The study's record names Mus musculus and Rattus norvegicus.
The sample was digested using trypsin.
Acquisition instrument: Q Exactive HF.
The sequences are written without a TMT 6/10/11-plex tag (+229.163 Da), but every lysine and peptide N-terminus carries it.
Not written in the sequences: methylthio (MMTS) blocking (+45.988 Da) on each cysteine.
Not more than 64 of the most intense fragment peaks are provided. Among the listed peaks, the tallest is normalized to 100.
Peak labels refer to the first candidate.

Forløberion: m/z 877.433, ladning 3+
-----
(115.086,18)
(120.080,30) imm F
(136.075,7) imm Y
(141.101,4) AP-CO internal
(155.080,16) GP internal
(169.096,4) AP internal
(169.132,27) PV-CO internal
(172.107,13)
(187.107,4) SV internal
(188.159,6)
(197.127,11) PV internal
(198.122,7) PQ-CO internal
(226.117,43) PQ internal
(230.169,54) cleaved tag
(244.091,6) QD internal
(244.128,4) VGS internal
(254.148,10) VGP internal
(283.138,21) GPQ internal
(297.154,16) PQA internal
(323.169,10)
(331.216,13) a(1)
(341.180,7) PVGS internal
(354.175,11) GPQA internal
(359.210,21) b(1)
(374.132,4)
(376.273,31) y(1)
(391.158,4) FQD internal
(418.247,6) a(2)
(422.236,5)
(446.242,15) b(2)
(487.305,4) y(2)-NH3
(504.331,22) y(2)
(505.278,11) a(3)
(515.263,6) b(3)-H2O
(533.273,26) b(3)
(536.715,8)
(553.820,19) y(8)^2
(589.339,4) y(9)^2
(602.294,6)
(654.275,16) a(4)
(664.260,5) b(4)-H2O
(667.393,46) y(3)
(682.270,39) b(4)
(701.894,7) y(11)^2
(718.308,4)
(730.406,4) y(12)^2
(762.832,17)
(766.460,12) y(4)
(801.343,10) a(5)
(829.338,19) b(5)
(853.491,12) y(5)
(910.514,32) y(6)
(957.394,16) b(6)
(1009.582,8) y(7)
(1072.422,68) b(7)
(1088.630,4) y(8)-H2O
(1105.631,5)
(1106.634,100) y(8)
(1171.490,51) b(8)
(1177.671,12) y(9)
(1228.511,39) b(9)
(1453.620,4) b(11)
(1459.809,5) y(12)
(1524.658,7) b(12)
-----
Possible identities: {"ESSCFQDVGPQAPVGSVYQK": 0.99}
Modifications: only the fixed ones | Matched intensity: 91% | Bonds covered: 18 of 19 | Protein: Drebrin-like protein (Dbnl, Q9JHL4) | Protein positions: 145-164 | Observed mass: 2629.277 Da